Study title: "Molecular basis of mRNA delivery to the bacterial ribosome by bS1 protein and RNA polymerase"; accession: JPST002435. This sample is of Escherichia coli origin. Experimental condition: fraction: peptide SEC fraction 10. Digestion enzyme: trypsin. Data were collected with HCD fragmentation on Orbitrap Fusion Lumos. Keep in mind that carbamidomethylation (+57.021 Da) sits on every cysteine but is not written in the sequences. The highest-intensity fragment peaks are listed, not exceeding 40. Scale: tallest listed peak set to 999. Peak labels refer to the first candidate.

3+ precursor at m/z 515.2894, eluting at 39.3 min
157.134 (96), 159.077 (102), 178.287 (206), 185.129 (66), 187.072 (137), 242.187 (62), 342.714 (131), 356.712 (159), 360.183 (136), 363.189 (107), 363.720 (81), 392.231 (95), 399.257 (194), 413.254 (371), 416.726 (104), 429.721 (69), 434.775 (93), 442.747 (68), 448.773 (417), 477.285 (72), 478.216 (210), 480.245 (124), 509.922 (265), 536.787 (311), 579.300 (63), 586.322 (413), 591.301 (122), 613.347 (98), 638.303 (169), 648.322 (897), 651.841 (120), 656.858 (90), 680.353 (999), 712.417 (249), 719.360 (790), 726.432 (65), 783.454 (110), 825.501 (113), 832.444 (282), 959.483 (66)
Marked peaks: 363.189: y_3 +SEK; 478.216: y_4 +D; 591.301: y_5 +I; 648.322: y_6 +G; 719.360: y_7 +A; 360.183: y_7^2+; 832.444: y_8 +L; 416.726: y_8^2+; 651.841: y_12^2+; 242.187: b_2 +IK; 613.347: b_5 +HYA; 712.417: b_6 +V; 356.712: b_6^2+; 825.501: b_7 +L; 413.254: b_7^2+; 448.773: b_8^2+ +A; 477.285: b_9^2+ +G; 157.134: internal LA-CO; 185.129: internal LA
Candidates, best first:
1) IKHYAVLAGIDSEK (confident)
Mods: none | Formula: C70H114N18O21 | Bond coverage: 8 of 13 | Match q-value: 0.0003 | Protein: Tyrosine recombinase XerD (xerD, Q8X574)